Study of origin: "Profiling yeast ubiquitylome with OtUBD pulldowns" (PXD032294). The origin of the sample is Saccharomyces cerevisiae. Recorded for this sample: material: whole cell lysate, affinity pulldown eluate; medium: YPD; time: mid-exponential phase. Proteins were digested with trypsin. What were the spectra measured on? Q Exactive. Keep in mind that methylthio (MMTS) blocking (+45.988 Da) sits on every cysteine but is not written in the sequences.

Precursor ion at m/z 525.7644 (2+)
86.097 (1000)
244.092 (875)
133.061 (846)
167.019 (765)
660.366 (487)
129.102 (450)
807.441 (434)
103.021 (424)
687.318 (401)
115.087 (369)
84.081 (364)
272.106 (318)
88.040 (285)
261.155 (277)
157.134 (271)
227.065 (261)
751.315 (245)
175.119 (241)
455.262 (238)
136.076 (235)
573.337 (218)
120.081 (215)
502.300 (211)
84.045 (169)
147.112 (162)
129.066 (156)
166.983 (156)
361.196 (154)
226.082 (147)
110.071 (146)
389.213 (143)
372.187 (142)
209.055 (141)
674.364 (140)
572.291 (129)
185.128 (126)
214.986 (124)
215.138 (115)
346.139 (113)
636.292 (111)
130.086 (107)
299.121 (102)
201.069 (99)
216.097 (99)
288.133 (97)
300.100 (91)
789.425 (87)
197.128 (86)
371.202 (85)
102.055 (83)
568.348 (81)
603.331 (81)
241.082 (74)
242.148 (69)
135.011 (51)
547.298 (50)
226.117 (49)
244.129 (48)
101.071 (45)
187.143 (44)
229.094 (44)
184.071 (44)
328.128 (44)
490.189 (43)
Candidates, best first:
* DQFSALQNK [confident, 99%]
Mods: none; Elemental formula: C45H71N13O16; Protein match: Uncharacterized mitochondrial outer membrane protein YPR098C (YPR098C, Q06089); Measured neutral mass: 1049.514 Da
Explained peaks:
86.097 (1000) immonium L/I
244.092 (875) b2
133.061 (846) ?
167.019 (765) ?
660.366 (487) y6
129.102 (450) y1-H2O
807.441 (434) y7
103.021 (424) ?
687.318 (401) ?
115.087 (369) ?
84.081 (364) immonium K-NH3
272.106 (318) ?
88.040 (285) a1
261.155 (277) y2
157.134 (271) ?
227.065 (261) b2-NH3
751.315 (245) ?
175.119 (241) ?
455.262 (238) ?
136.076 (235) ?
573.337 (218) y5
120.081 (215) immonium F
502.300 (211) y4
84.045 (169) immonium Q-NH3
147.112 (162) y1
129.066 (156) ?
166.983 (156) ?
361.196 (154) ?
226.082 (147) b2-H2O
110.071 (146) ?
389.213 (143) y3
372.187 (142) y3-NH3
209.055 (141) ?
674.364 (140) ?
572.291 (129) ?
185.128 (126) ?
214.986 (124) ?
215.138 (115) ?
346.139 (113) ?
636.292 (111) ?
130.086 (107) y1-NH3
299.121 (102) ?
201.069 (99) ?
216.097 (99) a2
288.133 (97) ?
300.100 (91) ?
789.425 (87) y7-H2O
197.128 (86) ?
371.202 (85) y3-H2O
102.055 (83) ?
568.348 (81) ?
603.331 (81) ?
241.082 (74) ?
242.148 (69) ?
135.011 (51) ?
547.298 (50) ?
226.117 (49) ?
244.129 (48) y2-NH3
101.071 (45) immonium Q
187.143 (44) ?
229.094 (44) ?
184.071 (44) ?
328.128 (44) ?
490.189 (43) ?